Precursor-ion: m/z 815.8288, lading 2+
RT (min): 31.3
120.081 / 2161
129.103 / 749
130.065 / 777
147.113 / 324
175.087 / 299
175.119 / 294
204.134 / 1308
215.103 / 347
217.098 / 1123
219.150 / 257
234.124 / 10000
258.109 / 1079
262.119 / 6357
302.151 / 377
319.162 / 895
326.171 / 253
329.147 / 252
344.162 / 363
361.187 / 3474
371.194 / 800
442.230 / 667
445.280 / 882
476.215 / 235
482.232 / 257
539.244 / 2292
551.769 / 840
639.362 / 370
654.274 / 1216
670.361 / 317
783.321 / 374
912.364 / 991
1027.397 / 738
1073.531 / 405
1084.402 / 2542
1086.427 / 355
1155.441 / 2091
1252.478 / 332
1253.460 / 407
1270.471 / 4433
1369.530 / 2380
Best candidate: NFVDAGDEEDGYDGK
Chance of being right: 99%
Modified residues: none | Theoretical neutral mass: 1629.6431 Da | Intensity explained: 83% | Bonds covered: 13 of 14 | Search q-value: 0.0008 | Protein: Outer membrane porin (Pden_2763, A1B5Q3) | Location: 289-303 | Organism: Paracoccus denitrificans | Neutral mass: 1629.643 Da | Termini: one end was not made by the enzyme | Order not shown by the fragments: N1-F2
Assignments:
147.113	y1
204.134	y2
319.162	y3
482.232	y4
539.244	y5
654.274	y6
783.321	y7
912.364	y8
1027.397	y9
1084.402	y10
1155.441	y11
1270.471	y12
1369.530	y13
262.119	b2
361.187	b3
476.215	b4
129.103	y1-18
1252.478	y12-18
1253.460	y12-17
344.162	b3-17
234.124	a2
215.103	int. VD
120.081	Imm-F

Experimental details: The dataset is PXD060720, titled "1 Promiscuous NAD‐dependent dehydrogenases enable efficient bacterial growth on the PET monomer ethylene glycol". Organism of origin: Paracoccus denitrificans SD1. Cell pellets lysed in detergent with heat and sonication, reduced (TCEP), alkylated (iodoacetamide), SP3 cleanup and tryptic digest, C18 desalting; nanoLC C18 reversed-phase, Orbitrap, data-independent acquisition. Sample conditions: material: cells. Proteolytic enzyme: trypsin. Data were collected with HCD fragmentation on Orbitrap Exploris 480.